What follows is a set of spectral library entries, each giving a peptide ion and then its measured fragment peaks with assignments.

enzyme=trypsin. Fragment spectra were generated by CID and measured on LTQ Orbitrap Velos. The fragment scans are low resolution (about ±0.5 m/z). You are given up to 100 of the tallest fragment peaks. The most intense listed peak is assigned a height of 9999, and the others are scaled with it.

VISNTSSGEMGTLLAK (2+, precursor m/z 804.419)
689.7; 9999 (y14-H2O++ or b7),
786.7; 9423,
795.7; 8744 (prec-H2O++),
698.6; 8070 (y14++),
1093.7; 6972 (y11),
773.2; 6718,
1006.6; 6542 (y10),
919.6; 4216 (y9),
1395.8; 3740 (y14),
602.4; 3596 (y6 or b6),
1094.7; 3547 (y11 iso1),
787.6; 3296,
733.5; 2795 (y7),
1007.6; 2734 (y10 iso1),
920.7; 2153 (y9 iso1),
777.7; 2114,
1396.8; 2103 (y14 iso1),
1194.8; 2009 (y12),
862.6; 1688 (y8),
1390.8; 1553 (b14),
1308.7; 1427 (y13),
584.3; 1363 (b6-H2O),
680.6; 1291,
515.3; 1273 (b5),
672.5; 1227 (b7-NH3),
690.4; 1197,
1277.7; 1171 (b13),
671.6; 1131,
545.4; 1124 (y5),
755.2; 1119 (y15++),
687.5; 1095,
1378.8; 1086 (y14-NH3),
1195.8; 1085 (y12 iso1),
734.5; 1020 (y7 iso1),
875.4; 959 (b9),
989.6; 940 (b10-NH3 or y10-NH3),
444.4; 937 (y4),
1391.9; 904 (b14 iso1),
654.6; 895,
858.6; 875,
331.3; 861 (y3),
497.3; 857 (b5-H2O),
603.5; 850,
1461.9; 840 (b15),
585.4; 790,
774.2; 788,
646.5; 762,
1259.6; 762 (b13-H2O),
1309.7; 761 (y13 iso1),
792.7; 744,
760.6; 740,
778.5; 680,
988.6; 679,
588.8; 674,
746.7; 671,
653.6; 663,
1379.8; 658 (y14-NH3 iso1),
857.6; 651 (b9-H2O),
1147.6; 641 (b12-NH3),
666.4; 640,
776.5; 633,
1443.8; 614 (b15-H2O),
1377.7; 613 (y14-H2O),
796.5; 612,
1278.7; 602 (b13 iso1),
1373.8; 589 (b14-NH3),
729.4; 579 (b8-NH3),
498.3; 562,
681.5; 559,
745.7; 559,
863.7; 552 (y8 iso1),
1372.8; 551 (b14-H2O),
1444.8; 549,
793.7; 531,
1146.6; 527 (b12-H2O),
589.5; 523,
764.8; 523,
630.3; 517,
658.5; 511,
1063.8; 505,
1075.6; 499 (y11-H2O),
1260.8; 484,
1164.6; 475 (b12),
740.7; 471,
655.5; 465,
673.4; 458 (b7-NH3 iso1),
728.5; 453 (b8-H2O),
645.7; 428,
876.5; 425 (b9 iso1),
1462.9; 421 (b15 iso1),
699.5; 414,
761.5; 408,
691.3; 405,
566.4; 391,
788.6; 384,
668.7; 383,
628.0; 377,
769.5; 371,
567.4; 358,
1359.8; 354
Certainty: confident, 99%

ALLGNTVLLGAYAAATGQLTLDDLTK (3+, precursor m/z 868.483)
805.4; 9999 (y7),
900.2; 9027 (b19++),
1229.4; 7963 (b25++),
1103.6; 7626 (y10),
846.2; 7275,
851.6; 7177,
850.5; 7094,
856.7; 6825,
1145.0; 6557,
665.0; 6039 (b14++),
998.1; 6000,
895.6; 5649 (b9),
704.5; 5537 (y6),
591.4; 5131 (y5),
750.9; 4768 (b16++),
998.7; 4758,
854.8; 4614 (y17++),
770.6; 4472 (b17-H2O++),
1178.9; 4428 (b24++),
1104.7; 4370 (y10 iso1),
918.7; 4350 (y8),
700.7; 4343 (b15++),
801.2; 3984,
967.3; 3610,
629.5; 3493 (b13++),
795.6; 3354,
968.2; 3352,
1046.6; 3193 (y9),
983.4; 3171,
959.0; 3159,
1093.0; 2895,
832.5; 2824,
1052.4; 2824,
1006.9; 2790,
652.5; 2702,
1186.9; 2627,
1031.7; 2622,
844.3; 2602,
950.5; 2527 (b20++),
816.7; 2517,
1170.8; 2457,
1059.5; 2441,
1204.7; 2427 (y11),
896.7; 2419 (b9 iso1),
902.8; 2397,
845.3; 2365,
820.1; 2356,
990.3; 2346,
815.5; 2342,
951.1; 2311,
782.5; 2290,
476.3; 2257 (y4),
1170.1; 2219,
1201.5; 2138,
806.4; 2116 (y7 iso1),
855.6; 2101,
847.4; 2099,
1257.9; 2091,
1064.9; 2086 (b22++),
1086.7; 2074,
901.4; 2052,
755.4; 2049,
1017.8; 2040 (y20++),
1328.8; 2024 (b14),
1009.4; 2021,
751.6; 2010,
823.9; 1992,
1187.9; 1954,
938.3; 1944,
1153.9; 1921 (y23++),
824.8; 1914,
945.7; 1904,
1020.9; 1864,
796.8; 1861,
1258.9; 1843,
924.4; 1842,
878.6; 1841 (b9-NH3),
984.5; 1820,
838.5; 1800,
942.4; 1788,
765.7; 1786,
786.5; 1780,
1008.6; 1764,
1102.1; 1737,
936.1; 1720,
840.4; 1719,
1007.7; 1716,
1210.8; 1698,
753.4; 1691,
1005.7; 1681 (b11-H2O),
842.6; 1667,
1195.7; 1606,
971.5; 1579,
959.7; 1570,
673.8; 1566,
941.7; 1544,
919.9; 1540,
798.0; 1520,
857.4; 1511,
669.5; 1503 (b7)
Certainty: confident, 99%

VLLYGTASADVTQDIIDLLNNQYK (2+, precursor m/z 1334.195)
1007.5; 9999 (y8),
1578.9; 9872 (y13 iso1),
1577.8; 8046 (y13),
1008.5; 6586 (y8 iso1),
1951.1; 5141,
1792.9; 4970,
1172.0; 4907 (y21++),
666.3; 4904 (y5),
779.4; 4533 (y6),
1120.7; 3708 (y9),
1348.7; 3686 (y11),
1317.3; 3569,
1121.7; 3562,
1660.8; 3523 (b16),
892.5; 3471 (y7),
1792.0; 3430 (y15),
1228.8; 3374,
1677.9; 3303,
667.3; 3205,
1579.9; 3034,
1090.5; 2981 (b11),
1890.1; 2888 (b18 iso1),
893.5; 2861,
1864.0; 2827 (y16 iso1),
1349.7; 2817 (y11 iso1),
1662.0; 2776 (b16 iso1),
1950.0; 2568 (y17),
1476.9; 2331 (y12),
1072.7; 2314 (b11-H2O),
991.6; 2309 (b10),
1676.9; 2308 (y14),
1872.1; 2287,
1863.0; 2246 (y16),
1316.6; 2241,
1793.9; 2215,
1642.9; 2195 (b16-H2O),
780.4; 2137 (y6 iso1),
1775.9; 2085 (b17),
1985.1; 2065 (b19-NH3),
1889.0; 1998 (b18),
1643.9; 1938,
1547.8; 1926 (b15),
1477.9; 1855 (y12 iso1),
1776.9; 1826 (b17 iso1),
1091.6; 1749 (b11 iso1),
1952.0; 1749,
1234.8; 1683,
1073.6; 1662 (b11-H2O iso1),
1529.9; 1573 (b15-H2O),
992.5; 1560 (b10 iso1),
1301.8; 1468,
1984.0; 1462 (b19-H2O),
1233.7; 1454 (y10),
1219.6; 1402,
1162.8; 1383,
1172.9; 1302,
1009.5; 1265,
1864.9; 1251,
1530.8; 1206,
1560.9; 1098,
1548.8; 1095 (b15 iso1),
552.3; 1023 (y4),
1262.0; 984,
1435.9; 963 (b14 iso1),
649.4; 954 (y5-NH3),
1173.8; 928,
1122.7; 914,
990.3; 910,
1308.2; 903,
1154.4; 902,
1460.8; 901,
1986.1; 895 (b19-NH3 iso1),
1871.0; 890 (b18-H2O),
1663.0; 886,
1478.8; 885,
1434.9; 869 (b14),
1678.9; 832,
858.6; 823 (b9-H2O),
1302.7; 820,
1192.8; 816,
1891.1; 799,
1054.6; 789,
1191.8; 784 (b12),
876.5; 779 (b9),
787.4; 772 (b8-H2O),
1081.7; 756,
1220.3; 746,
1163.9; 733,
974.5; 732 (b10-NH3),
840.5; 726,
1549.7; 697,
1350.8; 688,
1644.9; 663,
1174.8; 646,
1156.7; 640,
1252.8; 635,
1459.9; 634 (y12-NH3),
1778.0; 622,
1092.6; 616,
1562.0; 599
Certainty: confident, 99%

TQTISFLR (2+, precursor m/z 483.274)
474.4; 9999 (prec-H2O++),
736.5; 5219 (y6),
230.1; 1351 (b2),
522.4; 1141 (y4),
465.7; 1096,
635.4; 1025 (y5),
426.2; 529 (b4-H2O),
737.4; 528 (y6 iso1),
444.1; 423 (b4),
564.1; 339,
331.1; 336 (b3),
668.1; 328,
718.5; 323 (y6-H2O),
642.2; 319,
435.3; 275 (y3),
639.6; 275,
195.0; 273,
613.7; 240,
689.5; 212,
466.3; 172,
643.0; 158,
475.4; 155,
456.8; 152,
432.8; 140,
471.6; 125,
213.0; 116,
288.2; 110 (y2),
459.3; 109,
212.0; 108,
623.1; 107
Certainty: confident, 99%

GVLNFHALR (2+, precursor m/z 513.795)
435.9; 9999 (y7++),
505.1; 6557 (prec-H2O++),
496.3; 6308 (y4),
495.3; 3532,
783.5; 3239,
757.5; 3029 (y6),
505.9; 2345,
643.5; 2325 (y5),
379.3; 2187 (y6++),
490.9; 1808,
870.6; 1639 (y7),
668.4; 1579 (b6),
732.5; 1567,
359.3; 1473 (y3),
497.3; 1321 (y4 iso1),
758.4; 1162 (y6 iso1),
467.2; 1064,
485.2; 911,
455.3; 898,
852.5; 890 (b8),
478.3; 881 (y4-H2O),
502.2; 840,
644.4; 759 (y5 iso1),
288.2; 752 (y2),
486.2; 732,
427.4; 685,
470.4; 638,
501.3; 626,
619.3; 594,
733.5; 593,
441.4; 592,
469.4; 576,
871.6; 562 (y7 iso1),
451.2; 560,
498.6; 556,
531.4; 554 (b5),
705.8; 549,
468.3; 541,
677.4; 540,
425.3; 525,
493.9; 521,
713.6; 518,
739.5; 502,
669.5; 502 (b6 iso1),
415.2; 501,
453.2; 497,
267.1; 491,
275.1; 483,
411.4; 478,
295.1; 458,
217.1; 455,
914.5; 443,
408.2; 440,
228.2; 430,
473.3; 426,
270.2; 417,
479.5; 413,
611.0; 410,
555.4; 406,
853.6; 402,
456.6; 394,
245.1; 392,
175.1; 392 (y1),
492.7; 391,
401.4; 390,
452.4; 388,
646.6; 386,
651.5; 381,
490.2; 380,
426.5; 378,
272.4; 378,
740.4; 371,
418.3; 364,
169.1; 363,
618.0; 357,
261.1; 350,
231.1; 343,
360.2; 340 (y3 iso1),
557.3; 331,
219.1; 329,
624.4; 322,
481.6; 315,
543.5; 308,
370.5; 294,
423.3; 292,
322.3; 283,
487.0; 280,
405.4; 276,
662.7; 273,
439.3; 273,
507.5; 273,
483.4; 273,
503.2; 270,
491.7; 270,
412.3; 269,
693.4; 269,
815.5; 265,
392.3; 263,
457.6; 261,
407.3; 259
Certainty: confident, 99%